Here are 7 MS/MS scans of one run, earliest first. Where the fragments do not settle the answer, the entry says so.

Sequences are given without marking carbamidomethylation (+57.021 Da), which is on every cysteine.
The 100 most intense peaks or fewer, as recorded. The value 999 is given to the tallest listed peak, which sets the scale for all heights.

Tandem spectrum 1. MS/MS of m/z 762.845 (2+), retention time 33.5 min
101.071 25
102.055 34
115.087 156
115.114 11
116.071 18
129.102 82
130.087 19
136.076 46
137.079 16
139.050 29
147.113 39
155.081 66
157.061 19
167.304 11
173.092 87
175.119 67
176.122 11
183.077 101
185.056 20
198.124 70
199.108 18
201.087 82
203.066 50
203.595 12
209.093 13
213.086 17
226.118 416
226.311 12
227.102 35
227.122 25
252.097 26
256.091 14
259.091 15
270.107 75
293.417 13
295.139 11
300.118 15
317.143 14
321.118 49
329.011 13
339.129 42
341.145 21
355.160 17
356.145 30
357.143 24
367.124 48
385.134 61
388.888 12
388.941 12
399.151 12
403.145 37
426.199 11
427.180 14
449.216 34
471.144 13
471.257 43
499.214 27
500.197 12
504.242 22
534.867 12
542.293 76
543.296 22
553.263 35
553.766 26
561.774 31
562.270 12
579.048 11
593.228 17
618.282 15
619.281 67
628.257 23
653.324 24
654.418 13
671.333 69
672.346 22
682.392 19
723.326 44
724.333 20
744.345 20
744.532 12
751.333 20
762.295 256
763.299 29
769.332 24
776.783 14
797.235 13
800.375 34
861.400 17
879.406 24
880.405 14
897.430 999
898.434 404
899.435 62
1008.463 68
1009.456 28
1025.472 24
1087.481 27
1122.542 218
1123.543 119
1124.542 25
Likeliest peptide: EASDPQPEEAD[Dehydrated]GGLK, 0.85
Fragment matches:
101.071: immonium Q
102.055: a1
129.102: y1-18
130.087: y1-17
147.113: y1
173.092: a2
183.077: b2-18
185.056: int(SD-18)
198.124: int(PQ-28)
199.108: int(PE-28)
201.087: b2
203.066: int(SD)
209.093: int(PE-18)
213.086: int(DP)
226.118: int(PQ)
227.102: int(PE)
227.122: int(PQ)+i
259.091: int(EE)
270.107: b3-18
300.118: int(SDP)
341.145: int(DPQ)
355.160: int(QPE)
356.145: int(PEE)
385.134: b4-18
403.145: b4
427.180: int(PEEA)
449.216: y9(2+)
471.257: y5
500.197: b5
504.242: y10-18(2+)
542.293: y6
543.296: y6+i
553.263: y11-17(2+)
553.766: y11-17(2+)+i
561.774: y11(2+)
628.257: b6
653.324: y7-18
671.333: y7
800.375: y8
897.430: y9
898.434: y9+i
899.435: y9+2i
1008.463: y10-17
1122.542: y11
1123.543: y11+i
1124.542: y11+2i

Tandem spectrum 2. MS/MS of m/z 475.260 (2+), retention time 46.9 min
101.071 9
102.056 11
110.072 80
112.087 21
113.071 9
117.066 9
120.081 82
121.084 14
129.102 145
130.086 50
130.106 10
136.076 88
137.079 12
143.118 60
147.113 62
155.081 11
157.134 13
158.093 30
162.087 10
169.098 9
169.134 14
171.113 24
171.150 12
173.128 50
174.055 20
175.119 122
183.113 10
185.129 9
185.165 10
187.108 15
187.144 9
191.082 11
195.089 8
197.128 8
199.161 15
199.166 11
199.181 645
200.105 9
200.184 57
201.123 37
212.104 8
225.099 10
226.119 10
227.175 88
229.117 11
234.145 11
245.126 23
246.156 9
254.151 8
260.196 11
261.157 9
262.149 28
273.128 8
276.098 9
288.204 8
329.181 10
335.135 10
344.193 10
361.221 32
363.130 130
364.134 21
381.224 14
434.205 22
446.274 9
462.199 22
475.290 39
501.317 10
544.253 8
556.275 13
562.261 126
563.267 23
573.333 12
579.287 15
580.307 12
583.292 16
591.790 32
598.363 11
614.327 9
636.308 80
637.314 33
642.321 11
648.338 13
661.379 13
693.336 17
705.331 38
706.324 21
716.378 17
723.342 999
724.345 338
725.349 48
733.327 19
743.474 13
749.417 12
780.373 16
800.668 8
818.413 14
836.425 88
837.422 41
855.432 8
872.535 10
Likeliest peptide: LISGW[Dioxidation]VSR, 0.90
Fragment matches:
112.087: immonium R-17
158.093: y1-17
169.098: int(VS-18)
173.128: int(IS-28)
175.119: y1
183.113: int(IS-18)
187.108: int(VS)
199.181: a2
200.184: a2+i
201.123: int(IS)
227.175: b2
245.126: y2-17
262.149: y2
276.098: int(GW[Dioxidation])
344.193: y3-17
361.221: y3
363.130: int(SGW[Dioxidation])
364.134: int(SGW[Dioxidation])+i
462.199: int(SGW[Dioxidation]V)
562.261: y4-17
563.267: y4-17+i
579.287: y4
636.308: y5
637.314: y5+i
705.331: y6-18
723.342: y6
724.345: y6+i
725.349: y6+2i
818.413: y7-18
836.425: y7
837.422: y7+i

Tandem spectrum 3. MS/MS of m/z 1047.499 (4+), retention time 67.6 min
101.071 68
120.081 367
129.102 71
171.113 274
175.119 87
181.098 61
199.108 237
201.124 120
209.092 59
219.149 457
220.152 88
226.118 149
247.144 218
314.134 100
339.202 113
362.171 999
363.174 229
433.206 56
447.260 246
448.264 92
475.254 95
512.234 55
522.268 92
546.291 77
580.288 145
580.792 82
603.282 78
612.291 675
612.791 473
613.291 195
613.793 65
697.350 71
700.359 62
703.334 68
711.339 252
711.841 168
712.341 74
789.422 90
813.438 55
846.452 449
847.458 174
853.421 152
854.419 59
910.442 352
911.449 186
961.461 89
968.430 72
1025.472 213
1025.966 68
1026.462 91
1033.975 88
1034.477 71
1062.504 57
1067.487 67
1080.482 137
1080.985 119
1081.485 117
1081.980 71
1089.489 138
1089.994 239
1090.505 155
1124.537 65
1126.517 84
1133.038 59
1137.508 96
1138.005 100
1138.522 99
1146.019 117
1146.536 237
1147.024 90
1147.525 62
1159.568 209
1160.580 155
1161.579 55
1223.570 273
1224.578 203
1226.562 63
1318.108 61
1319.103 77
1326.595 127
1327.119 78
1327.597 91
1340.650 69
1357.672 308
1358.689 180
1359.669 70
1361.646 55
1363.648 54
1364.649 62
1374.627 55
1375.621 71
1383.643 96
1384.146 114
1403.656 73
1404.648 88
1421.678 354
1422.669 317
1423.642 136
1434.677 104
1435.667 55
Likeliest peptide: FVDIPQLGVSDKENNSAHNEQNSQIPTPTDGPSFTVM[Oxidation]R picked at isotope +1, 0.75
Fragment matches:
101.071: immonium Q
120.081: immonium F
171.113: int(LG)
175.119: y1
181.098: int(PT-18)
199.108: int(PT)
201.124: int(TV)
219.149: a2
220.152: a2+i
226.118: int(PQ)
247.144: b2
314.134: int(PTD)
339.202: int(IPQ)
362.171: b3
363.174: b3+i
433.206: int(PSFT)
447.260: a4
448.264: a4+i
475.254: b4
512.234: int(PTPTD)
522.268: y4
580.288: y11-64(2+)
580.792: y11-64(2+)+i
603.282: y11-18(2+)
612.291: y11(2+)
612.791: y11(2+)+i
613.291: y11(2+)+2i
613.793: y11(2+)+3i
700.359: b6
711.339: y13(2+)
711.841: y13(2+)+i
712.341: y13(2+)+2i
789.422: y7-64
813.438: b7
853.421: y7
854.419: y7+i
910.442: y8
911.449: y8+i
1025.472: y9
1126.517: y10
1159.568: y11-64
1160.580: y11-64+i
1161.579: y11-64+2i
1223.570: y11
1224.578: y11+i
1318.108: b24-17(2+)
1357.672: y13-64
1374.627: b25-17(2+)
1403.656: y13-18
1404.648: y13-17
1421.678: y13

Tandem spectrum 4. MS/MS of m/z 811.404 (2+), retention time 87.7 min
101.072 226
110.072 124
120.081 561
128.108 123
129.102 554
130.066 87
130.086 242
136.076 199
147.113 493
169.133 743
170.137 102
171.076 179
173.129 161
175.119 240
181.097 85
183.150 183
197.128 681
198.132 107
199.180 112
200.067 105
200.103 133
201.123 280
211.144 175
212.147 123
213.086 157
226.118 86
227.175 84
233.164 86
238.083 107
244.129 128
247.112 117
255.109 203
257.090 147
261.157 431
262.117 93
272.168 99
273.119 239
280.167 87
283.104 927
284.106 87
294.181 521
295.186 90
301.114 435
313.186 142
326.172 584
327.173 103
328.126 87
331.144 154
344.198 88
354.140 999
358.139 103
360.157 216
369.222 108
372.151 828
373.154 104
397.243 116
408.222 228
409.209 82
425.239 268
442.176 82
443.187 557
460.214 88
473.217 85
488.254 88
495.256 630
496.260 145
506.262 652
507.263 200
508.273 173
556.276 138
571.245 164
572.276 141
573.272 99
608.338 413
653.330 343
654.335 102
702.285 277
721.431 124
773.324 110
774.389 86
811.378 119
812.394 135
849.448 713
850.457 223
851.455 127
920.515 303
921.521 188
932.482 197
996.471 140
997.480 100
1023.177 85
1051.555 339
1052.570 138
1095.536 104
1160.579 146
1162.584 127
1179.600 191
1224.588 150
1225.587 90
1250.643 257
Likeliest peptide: [Formyl]-GNTAAQMAQILSFNK, 0.90
Fragment matches:
101.072: immonium Q
120.081: immonium F
129.102: y1-18
130.086: y1-17
147.113: y1
173.129: int(LS-28)
199.180: int(IL-28)
200.067: b2
200.103: int(AQ)
201.123: int(LS)
227.175: int(IL)
244.129: y2-17
261.157: y2
262.117: int(FN)
273.119: a3
283.104: b3-18
284.106: b3-18+i
301.114: b3
313.186: int(AQI)
331.144: int(AQM)
354.140: b4-18
372.151: b4
373.154: b4+i
408.222: y3
425.239: y7(2+)
443.187: b5
495.256: y4
496.260: y4+i
571.245: b6
608.338: y5
702.285: b7
721.431: y6
773.324: b8
920.515: y8
921.521: y8+i
1051.555: y9
1162.584: y10-17
1179.600: y10
1250.643: y11

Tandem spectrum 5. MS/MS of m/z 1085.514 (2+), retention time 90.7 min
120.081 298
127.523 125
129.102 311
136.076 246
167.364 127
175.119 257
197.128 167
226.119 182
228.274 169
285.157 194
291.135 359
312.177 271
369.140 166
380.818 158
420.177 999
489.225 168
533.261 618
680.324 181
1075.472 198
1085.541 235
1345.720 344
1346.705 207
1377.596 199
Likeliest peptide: [Formyl]-YVELFLNSTAGASGGAYEHR, 0.40
Fragment matches:
120.081: immonium F
136.076: immonium Y
175.119: y1
291.135: b2
312.177: y2
420.177: b3
533.261: b4
680.324: b5
1075.472: y11
1377.596: y14

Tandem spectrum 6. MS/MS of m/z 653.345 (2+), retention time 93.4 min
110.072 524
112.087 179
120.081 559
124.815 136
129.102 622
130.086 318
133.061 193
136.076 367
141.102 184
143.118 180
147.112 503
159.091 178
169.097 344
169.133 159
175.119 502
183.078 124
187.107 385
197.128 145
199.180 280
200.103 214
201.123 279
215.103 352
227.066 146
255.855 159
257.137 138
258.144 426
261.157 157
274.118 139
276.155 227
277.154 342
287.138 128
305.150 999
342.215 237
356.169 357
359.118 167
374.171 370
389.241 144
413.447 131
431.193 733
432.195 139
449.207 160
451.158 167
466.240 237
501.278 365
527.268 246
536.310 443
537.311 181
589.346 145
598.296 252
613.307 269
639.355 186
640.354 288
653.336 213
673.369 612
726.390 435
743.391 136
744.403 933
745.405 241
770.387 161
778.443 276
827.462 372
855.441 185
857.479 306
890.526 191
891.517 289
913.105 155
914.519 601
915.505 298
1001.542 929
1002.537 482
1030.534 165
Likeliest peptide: [Formyl]-YLSGIAHFLEK, 0.85
Fragment matches:
110.072: immonium H
120.081: immonium F
129.102: y1-18
130.086: y1-17
136.076: immonium Y
147.112: y1
201.123: int(LS)
258.144: y2-18
276.155: y2
277.154: a2
287.138: b2-18
305.150: b2
374.171: b3-18
389.241: y3
431.193: b4-18
432.195: b4-18+i
449.207: b4
501.278: y9(2+)
536.310: y4
537.311: y4+i
673.369: y5
726.390: y6-18
744.403: y6
745.405: y6+i
770.387: b7
857.479: y7
914.519: y8
1001.542: y9
1002.537: a9
1030.534: b9

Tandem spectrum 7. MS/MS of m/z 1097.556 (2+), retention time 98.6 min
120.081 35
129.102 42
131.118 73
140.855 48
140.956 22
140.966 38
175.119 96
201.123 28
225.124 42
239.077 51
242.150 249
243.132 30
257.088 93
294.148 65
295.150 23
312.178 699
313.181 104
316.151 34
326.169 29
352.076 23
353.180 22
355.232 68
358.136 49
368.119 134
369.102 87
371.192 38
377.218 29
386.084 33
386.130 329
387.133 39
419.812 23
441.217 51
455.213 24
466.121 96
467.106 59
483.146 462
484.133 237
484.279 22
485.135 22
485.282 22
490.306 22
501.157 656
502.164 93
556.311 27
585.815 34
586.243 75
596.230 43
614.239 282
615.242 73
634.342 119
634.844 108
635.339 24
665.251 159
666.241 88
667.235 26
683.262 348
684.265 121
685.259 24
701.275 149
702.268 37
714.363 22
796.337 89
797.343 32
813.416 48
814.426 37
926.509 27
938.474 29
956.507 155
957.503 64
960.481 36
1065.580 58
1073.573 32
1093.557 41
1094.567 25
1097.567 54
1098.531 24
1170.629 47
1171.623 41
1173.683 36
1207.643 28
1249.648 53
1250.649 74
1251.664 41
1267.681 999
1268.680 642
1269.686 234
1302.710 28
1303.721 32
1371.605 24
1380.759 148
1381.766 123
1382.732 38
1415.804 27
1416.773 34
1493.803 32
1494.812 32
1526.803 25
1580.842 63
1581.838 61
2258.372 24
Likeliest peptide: [Formyl]-NNEDISIIPPLFTVSVDHR, 0.90
Fragment matches:
120.081: immonium F
175.119: y1
201.123: int(IS)
239.077: b2-18
257.088: b2
312.178: y2
313.181: y2+i
316.151: int(DIS)
358.136: a3
368.119: b3-18
369.102: b3-17
386.130: b3
387.133: b3+i
483.146: b4-18
484.133: b4-17
485.135: b4-17+i
501.157: b4
502.164: b4+i
556.311: int(PPLFT)
585.815: y10(2+)
586.243: a5
596.230: b5-18
614.239: b5
615.242: b5+i
634.342: y11(2+)
634.844: y11(2+)+i
683.262: b6-18
684.265: b6-18+i
701.275: b6
796.337: b7-18
797.343: b7-18+i
813.416: y7
814.426: y7+i
960.481: y8
1073.573: y9
1097.567: p(2+)
1170.629: y10
1171.623: y10+i
1250.649: y11-17
1267.681: y11
1268.680: y11+i
1269.686: y11+2i
1380.759: y12
1381.766: y12+i

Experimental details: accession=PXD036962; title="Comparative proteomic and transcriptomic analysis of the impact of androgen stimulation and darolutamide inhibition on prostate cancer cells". In terms of species, the sample is from Homo sapiens. Conditions of this sample: strain: VCaP; material: prostate cancer cell line. The proteins underwent trypsin digestion. Which instrument and fragmentation? Q Exactive Plus and HCD.